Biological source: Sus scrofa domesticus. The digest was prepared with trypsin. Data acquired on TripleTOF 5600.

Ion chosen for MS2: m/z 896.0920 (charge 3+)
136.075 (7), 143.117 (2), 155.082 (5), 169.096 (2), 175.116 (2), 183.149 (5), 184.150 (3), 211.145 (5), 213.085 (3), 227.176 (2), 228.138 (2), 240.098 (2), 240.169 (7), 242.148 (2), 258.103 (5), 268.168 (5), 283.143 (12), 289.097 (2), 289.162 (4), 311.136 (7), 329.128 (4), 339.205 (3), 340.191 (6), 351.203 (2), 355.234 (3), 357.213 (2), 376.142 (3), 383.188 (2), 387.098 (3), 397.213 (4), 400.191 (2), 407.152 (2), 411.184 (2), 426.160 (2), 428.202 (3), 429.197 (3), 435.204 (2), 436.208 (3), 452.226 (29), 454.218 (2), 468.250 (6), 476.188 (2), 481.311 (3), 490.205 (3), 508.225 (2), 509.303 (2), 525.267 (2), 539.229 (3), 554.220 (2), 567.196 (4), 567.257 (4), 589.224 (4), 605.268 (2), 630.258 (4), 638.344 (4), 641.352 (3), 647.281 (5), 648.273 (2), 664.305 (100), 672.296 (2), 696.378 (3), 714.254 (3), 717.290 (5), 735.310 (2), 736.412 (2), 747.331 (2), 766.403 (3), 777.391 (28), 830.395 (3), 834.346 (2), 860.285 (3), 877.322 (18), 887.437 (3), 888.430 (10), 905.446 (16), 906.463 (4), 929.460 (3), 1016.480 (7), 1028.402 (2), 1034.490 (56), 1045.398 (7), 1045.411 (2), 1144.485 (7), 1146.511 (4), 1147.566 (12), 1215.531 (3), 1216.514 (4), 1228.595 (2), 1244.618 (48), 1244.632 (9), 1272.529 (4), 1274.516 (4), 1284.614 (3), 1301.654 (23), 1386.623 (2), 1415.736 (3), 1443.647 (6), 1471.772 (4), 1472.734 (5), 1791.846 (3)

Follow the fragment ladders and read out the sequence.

Precursor m/z 896.0920, charge 3+, neutral mass 2685.254 Da.

y series from the C-terminal end, starting value H2O + H+ (19.018):
y1 175.116: +156.098 = R
y2 289.162: +114.046 = N
y3 452.226: +163.064 = Y
y4 567.257: +115.031 = D
y5 664.305: +97.048 = P
y6 777.391: +113.086 = L/I
y7 905.446: +128.055 = Q
y8 1034.490: +129.044 = E
y9 1147.566: +113.076 = L/I
y10 1244.632: +97.066 = P
y11 1301.654: +57.022 = G
y13 1471.772: +170.118 = possibly A + V, or G + L/I (order not shown)
From the final y ion to the full peptide (MH+): 1214.49 = residues not identified by this step

From a start of one proton (1.007), the b ions read from the N-terminal end:
b2 311.136: +310.129 = possibly F + Y (order not shown)
b4 589.224: +278.088 = possibly D + Y, or M + M(+15.99) (order not shown)
b5 717.290: +128.066 = Q
b6 877.322: +160.032 = C(+57.02)
b8 1045.411: +168.089 = possibly A + P (order not shown)
b9 1144.485: +99.074 = V
b10 1215.531: +71.046 = A

Sequence with mass gaps: (310.129 Da)(278.088 Da)QC(+57.02)(168.089 Da)VA(170.118 Da)GPLEQLPDYNR. I and L are not distinguished.

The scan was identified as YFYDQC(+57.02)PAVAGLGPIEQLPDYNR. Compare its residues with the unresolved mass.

YF accounts for the 310.129 gap (calc. 310.132).
YD accounts for the 278.088 gap (calc. 278.090).
PA accounts for the 168.089 gap (calc. 168.090).
GL accounts for the 170.118 gap (calc. 170.106).
The whole peptide comes to 2685.253 Da, against 2685.254 measured.

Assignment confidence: confident, 99%
Ion assignments: [(175.116, "y1"), (289.162, "y2"), (452.226, "y3"), (567.257, "y4"), (664.305, "y5"), (777.391, "y6"), (905.446, "y7"), (1034.490, "y8"), (1147.566, "y9"), (1244.632, "y10"), (1301.654, "y11"), (1471.772, "y13"), (311.136, "b2"), (589.224, "b4"), (717.290, "b5"), (877.322, "b6"), (1045.411, "b8"), (1144.485, "b9"), (1215.531, "b10"), (1272.529, "b11"), (435.204, "y3-17"), (647.281, "y5-17"), (887.437, "y7-18"), (888.430, "y7-17"), (1016.480, "y8-18"), (1284.614, "y11-17"), (860.285, "b6-17"), (1028.402, "b8-17"), (283.143, "a2"), (155.082, "internal GP"), (169.096, "internal PA"), (183.149, "internal PI-28"), (211.145, "internal PI"), (242.148, "internal QL"), (268.168, "internal PAV"), (289.097, "internal QC(+57.02)"), (329.128, "internal C(+57.02)PA"), (339.205, "internal QLP"), (468.250, "internal PIEQ"), (136.075, "immonium Y")]